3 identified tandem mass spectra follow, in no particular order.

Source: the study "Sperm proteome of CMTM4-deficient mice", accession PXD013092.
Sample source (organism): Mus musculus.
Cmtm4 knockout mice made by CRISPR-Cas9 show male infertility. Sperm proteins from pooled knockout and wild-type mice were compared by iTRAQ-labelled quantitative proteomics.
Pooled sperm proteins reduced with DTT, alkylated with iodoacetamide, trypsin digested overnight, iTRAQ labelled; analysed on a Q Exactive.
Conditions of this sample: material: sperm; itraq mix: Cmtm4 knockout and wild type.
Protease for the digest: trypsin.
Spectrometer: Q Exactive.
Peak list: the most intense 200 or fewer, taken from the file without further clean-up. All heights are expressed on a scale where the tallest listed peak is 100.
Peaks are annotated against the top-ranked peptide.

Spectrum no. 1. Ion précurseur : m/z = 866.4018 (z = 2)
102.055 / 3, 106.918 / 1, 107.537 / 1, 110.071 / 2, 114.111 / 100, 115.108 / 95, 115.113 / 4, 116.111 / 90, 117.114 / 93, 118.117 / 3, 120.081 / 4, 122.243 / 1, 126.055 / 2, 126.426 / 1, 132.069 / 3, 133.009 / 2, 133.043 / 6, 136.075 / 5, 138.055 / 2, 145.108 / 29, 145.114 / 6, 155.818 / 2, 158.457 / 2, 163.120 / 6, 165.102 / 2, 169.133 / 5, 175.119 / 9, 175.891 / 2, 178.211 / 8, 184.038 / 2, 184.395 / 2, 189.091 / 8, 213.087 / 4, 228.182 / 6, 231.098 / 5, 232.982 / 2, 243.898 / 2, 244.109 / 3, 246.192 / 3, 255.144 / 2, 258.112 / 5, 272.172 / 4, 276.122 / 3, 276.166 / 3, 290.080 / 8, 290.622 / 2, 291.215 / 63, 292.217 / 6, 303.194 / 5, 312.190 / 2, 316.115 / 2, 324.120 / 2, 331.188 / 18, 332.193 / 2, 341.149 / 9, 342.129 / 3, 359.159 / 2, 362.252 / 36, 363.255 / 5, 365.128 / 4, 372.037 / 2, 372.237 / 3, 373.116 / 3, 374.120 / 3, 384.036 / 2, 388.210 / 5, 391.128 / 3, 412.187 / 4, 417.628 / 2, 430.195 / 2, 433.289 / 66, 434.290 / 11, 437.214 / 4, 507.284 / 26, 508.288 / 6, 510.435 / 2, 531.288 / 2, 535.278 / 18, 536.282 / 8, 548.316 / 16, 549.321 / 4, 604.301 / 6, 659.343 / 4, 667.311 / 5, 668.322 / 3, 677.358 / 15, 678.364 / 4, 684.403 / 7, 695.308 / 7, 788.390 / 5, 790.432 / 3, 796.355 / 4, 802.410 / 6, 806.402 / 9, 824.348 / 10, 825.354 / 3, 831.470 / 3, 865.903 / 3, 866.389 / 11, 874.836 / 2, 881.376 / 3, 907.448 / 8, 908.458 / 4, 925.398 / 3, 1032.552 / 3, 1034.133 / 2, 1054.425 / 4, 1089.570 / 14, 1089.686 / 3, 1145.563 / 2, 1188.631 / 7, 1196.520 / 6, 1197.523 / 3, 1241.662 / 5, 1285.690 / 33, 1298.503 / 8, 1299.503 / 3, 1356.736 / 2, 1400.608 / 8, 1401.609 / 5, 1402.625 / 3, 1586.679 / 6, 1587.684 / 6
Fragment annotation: 114.111 [reporter ion]; 115.108 [reporter ion]; 117.114 [reporter ion]; 116.111 [reporter ion]; 433.289 [y3+]; 291.215 [y1+]; 362.252 [y2+]; 145.108 [tag ion]; 507.284 [a3+]; 331.188 [b1+]; 535.278 [b3+]; 548.316 [y4+]; 677.358 [y5+]; 434.290 [y3+ M+1]; 824.348 [b5+]; 806.402 [y6+]; 290.080 [int. C[Carbamidomethyl]E]; 907.448 [y7+]; 536.282 [b3+ M+1]; 1298.503 [b9+]; 1400.608 [y11+]; 695.308 [b4+]; 508.288 [a3+ M+1]; 133.043 [C(cam) immonium]; 292.217 [y1+ M+1]; 1196.520 [y9+]; 667.311 [a4+]; 363.255 [y2+ M+1]; 303.194 [a1+]; 388.210 [b2+]; 1401.609 [y11+ M+1]; 788.390 [y6-H2O+]; 231.098 [int. ET]; 213.087 [int. ET-H2O]; 115.113 [reporter ion]; 796.355 [a5+]; 678.364 [y5+ M+1]; 549.321 [y4+ M+1]; 120.081 [F immonium]; 659.343 [y5-H2O+]; 365.128 [int. GFC[Carbamidomethyl]]; 908.458 [y7+ M+1]; 825.354 [b5+ M+1]; 373.116 [int. C[Carbamidomethyl]ET-H2O]; 925.398 [b6+]; 1299.503 [b9+ M+1]; 865.903 [prec++]; 374.120 [int. EED]; 391.128 [int. C[Carbamidomethyl]ET]; 1197.523 [y9+ M+1]; 102.055 [E immonium]; 118.117 [reporter ion M+1]; 332.193 [b1+ M+1]; 316.115 [int. EDA]; 531.288 [y4-NH3+]
Call: [iTRAQ4plex]-WGFC[Carbamidomethyl]ETEEDAAK[iTRAQ4plex] selected as M+1 - 0.99
Calculated monoisotopic mass: 1729.7861 Da; Backbone bonds with an ion: 11 of 11; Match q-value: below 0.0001; Protein: Protein sel-1 homolog 1 (Sel1l, Q9Z2G6); Residues: 161-172

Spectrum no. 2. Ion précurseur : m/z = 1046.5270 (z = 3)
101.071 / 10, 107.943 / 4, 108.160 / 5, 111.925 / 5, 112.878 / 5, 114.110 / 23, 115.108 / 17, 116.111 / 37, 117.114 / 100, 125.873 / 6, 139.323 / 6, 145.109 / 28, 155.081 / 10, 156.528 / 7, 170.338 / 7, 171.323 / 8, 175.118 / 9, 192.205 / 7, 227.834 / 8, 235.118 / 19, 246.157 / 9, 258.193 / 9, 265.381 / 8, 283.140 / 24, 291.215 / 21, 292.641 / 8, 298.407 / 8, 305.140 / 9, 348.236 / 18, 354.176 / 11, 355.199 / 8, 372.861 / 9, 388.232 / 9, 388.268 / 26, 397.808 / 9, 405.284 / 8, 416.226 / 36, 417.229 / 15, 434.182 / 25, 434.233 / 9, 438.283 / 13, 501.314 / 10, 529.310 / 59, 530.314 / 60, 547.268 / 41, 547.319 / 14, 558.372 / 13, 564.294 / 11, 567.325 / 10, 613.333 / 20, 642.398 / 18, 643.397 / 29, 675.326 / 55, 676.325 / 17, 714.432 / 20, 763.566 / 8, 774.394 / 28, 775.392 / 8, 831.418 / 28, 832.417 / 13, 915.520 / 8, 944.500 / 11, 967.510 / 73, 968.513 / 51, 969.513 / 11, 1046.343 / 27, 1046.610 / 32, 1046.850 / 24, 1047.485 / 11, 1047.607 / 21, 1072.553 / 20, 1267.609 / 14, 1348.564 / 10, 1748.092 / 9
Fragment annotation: 117.114 [reporter ion]; 967.510 [y8+]; 530.314 [y5-H2O+ M+1]; 529.310 [y5-H2O+]; 675.326 [b4+]; 968.513 [y8+ M+1]; 547.268 [b3+]; 116.111 [reporter ion]; 416.226 [y4-H2O+]; 145.109 [tag ion]; 774.394 [b5+]; 831.418 [b6+]; 434.182 [b2+]; 283.140 [int. QPG]; 114.110 [reporter ion]; 1072.553 [b8+]; 235.118 [int. PH]; 115.108 [reporter ion]; 676.325 [b4+ M+1]; 417.229 [y4-H2O+ M+1]; 547.319 [y5+]; 832.417 [b6+ M+1]; 969.513 [y8+ M+2]; 354.176 [int. PGQA]; 944.500 [b7+]; 155.081 [int. PG]; 101.071 [Q immonium]; 305.140 [b1+]; 434.233 [y4+]; 175.118 [y1+]; 775.392 [b5+ M+1]
Call: [iTRAQ4plex]-C[Carbamidomethyl]ELQVGLQPGQAEQLTASDPHWLTTGR selected as M+1 - 0.90
Calculated monoisotopic mass: 3135.5529 Da; Backbone bonds with an ion: 12 of 26; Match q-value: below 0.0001; Protein: Damage-control phosphatase ARMT1 (Armt1, A6H630); Residues: 403-429

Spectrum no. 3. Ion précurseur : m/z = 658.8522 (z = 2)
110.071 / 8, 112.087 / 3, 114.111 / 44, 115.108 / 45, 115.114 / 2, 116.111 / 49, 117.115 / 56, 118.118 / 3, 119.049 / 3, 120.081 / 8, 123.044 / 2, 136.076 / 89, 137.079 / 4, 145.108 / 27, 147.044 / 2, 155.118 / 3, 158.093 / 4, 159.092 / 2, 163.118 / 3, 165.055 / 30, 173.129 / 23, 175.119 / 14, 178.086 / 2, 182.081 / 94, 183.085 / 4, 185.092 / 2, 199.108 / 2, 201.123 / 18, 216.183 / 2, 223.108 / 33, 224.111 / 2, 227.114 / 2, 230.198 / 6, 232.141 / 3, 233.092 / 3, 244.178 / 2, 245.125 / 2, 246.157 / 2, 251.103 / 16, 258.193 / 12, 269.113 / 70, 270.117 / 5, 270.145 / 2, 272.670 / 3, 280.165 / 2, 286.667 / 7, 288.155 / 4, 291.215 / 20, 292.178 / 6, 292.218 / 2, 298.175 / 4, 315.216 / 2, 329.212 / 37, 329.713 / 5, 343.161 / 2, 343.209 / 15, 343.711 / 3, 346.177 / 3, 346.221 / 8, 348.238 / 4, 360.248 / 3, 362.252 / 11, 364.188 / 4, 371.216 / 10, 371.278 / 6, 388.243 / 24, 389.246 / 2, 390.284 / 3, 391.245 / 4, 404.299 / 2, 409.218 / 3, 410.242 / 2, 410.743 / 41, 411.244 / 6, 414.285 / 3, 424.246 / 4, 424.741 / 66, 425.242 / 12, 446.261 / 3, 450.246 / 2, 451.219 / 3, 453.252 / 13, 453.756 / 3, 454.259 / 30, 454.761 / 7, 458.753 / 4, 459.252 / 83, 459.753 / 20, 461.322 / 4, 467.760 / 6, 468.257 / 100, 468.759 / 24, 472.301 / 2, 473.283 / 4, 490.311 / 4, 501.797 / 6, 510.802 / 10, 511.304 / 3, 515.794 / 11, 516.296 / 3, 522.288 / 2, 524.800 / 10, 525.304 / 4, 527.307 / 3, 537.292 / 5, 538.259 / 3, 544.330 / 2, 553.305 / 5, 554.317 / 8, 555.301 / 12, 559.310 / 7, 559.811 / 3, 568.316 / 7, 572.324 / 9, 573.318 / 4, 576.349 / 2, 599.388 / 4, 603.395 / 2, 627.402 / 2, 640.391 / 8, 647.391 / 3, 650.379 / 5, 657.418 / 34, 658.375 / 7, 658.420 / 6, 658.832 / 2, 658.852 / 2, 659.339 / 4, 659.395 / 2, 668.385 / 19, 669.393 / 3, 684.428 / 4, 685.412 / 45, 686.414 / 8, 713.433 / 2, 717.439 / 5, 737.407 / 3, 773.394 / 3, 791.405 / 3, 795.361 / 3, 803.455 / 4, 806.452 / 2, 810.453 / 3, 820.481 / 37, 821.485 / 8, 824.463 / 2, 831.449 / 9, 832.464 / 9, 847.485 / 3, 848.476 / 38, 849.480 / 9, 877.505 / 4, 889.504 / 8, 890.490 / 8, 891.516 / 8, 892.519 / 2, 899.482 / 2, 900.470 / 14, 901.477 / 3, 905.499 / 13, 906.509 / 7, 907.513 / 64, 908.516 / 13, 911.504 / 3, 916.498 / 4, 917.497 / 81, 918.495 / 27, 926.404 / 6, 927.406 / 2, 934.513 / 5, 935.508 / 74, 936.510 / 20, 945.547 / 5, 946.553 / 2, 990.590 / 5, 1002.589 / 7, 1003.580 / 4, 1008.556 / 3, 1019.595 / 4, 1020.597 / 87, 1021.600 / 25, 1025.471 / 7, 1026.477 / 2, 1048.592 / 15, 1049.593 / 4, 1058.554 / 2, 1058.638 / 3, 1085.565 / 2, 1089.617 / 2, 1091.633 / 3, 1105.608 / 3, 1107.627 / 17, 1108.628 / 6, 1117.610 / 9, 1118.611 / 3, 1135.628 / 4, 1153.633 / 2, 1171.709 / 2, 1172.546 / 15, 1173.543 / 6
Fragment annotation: 468.257 [b7++]; 182.081 [y1+]; 136.076 [Y immonium]; 1020.597 [a8+]; 459.252 [b7-H2O++]; 917.497 [b7-H2O+]; 935.508 [b7+]; 269.113 [y2+]; 424.741 [b6++]; 907.513 [a7+]; 117.115 [reporter ion]; 116.111 [reporter ion]; 115.108 [reporter ion]; 685.412 [b5+]; 114.111 [reporter ion]; 848.476 [b6+]; 820.481 [a6+]; 657.418 [a5+]; 918.495 [b7-H2O+ M+1]; 145.108 [tag ion]; 1021.600 [a8+ M+1]; 388.243 [b2+]; 468.759 [b7++ M+1]; 173.129 [int. SL-CO]; 936.510 [b7+ M+1]; 459.753 [b7-H2O++ M+1]; 668.385 [b5-NH3+]; 201.123 [int. SL]; 1107.627 [a9+]; 251.103 [y2-H2O+]; 1048.592 [b8+]; 343.209 [b5++]; 908.516 [a7+ M+1]; 555.301 [b4-NH3+]; 425.242 [b6++ M+1]; 515.794 [b8-H2O++]; 371.216 [b2-NH3+]; 524.800 [b8++]; 849.480 [b6+ M+1]; 572.324 [b4+]; 831.449 [b6-NH3+]; 1117.610 [b9-H2O+]; 686.414 [b5+ M+1]; 554.317 [b4-H2O+]; 821.485 [a6+ M+1]; 559.310 [b9-H2O++]; 568.316 [b9++]; 658.420 [a5+ M+1]; 1108.628 [a9+ M+1]; 270.117 [y2+ M+1]; 1135.628 [b9+]; 288.155 [int. SLS]; 183.085 [y1+ M+1]; 137.079 [Y immonium M+1]; 1049.593 [b8+ M+1]; 525.304 [b8++ M+1]; 364.188 [y3-H2O+]; 298.175 [int. PSL]; 360.248 [a2+]; 118.118 [reporter ion M+1]; 232.141 [b1+]; 1118.611 [b9-H2O+ M+1]; 559.811 [b9-H2O++ M+1]; 343.711 [b5++ M+1]; 112.087 [R-NH3 immonium]; 451.219 [y4-H2O+]; 516.296 [b8-H2O++ M+1]; 669.393 [b5-NH3+ M+1]; 544.330 [a4+]; 185.092 [int. PS]; 280.165 [int. PSL-H2O]; 115.114 [reporter ion]; 270.145 [int. SLS-H2O]; 658.852 [prec++]; 389.246 [b2+ M+1]; 1085.565 [y9+]
Call: [iTRAQ4plex]-SRPSLYSLSY - 0.99
Calculated monoisotopic mass: 1315.6894 Da; Backbone bonds with an ion: 8 of 9; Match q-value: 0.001; Protein: Ornithine decarboxylase antizyme 3 (Oaz3, Q9R109); Residues: 6-15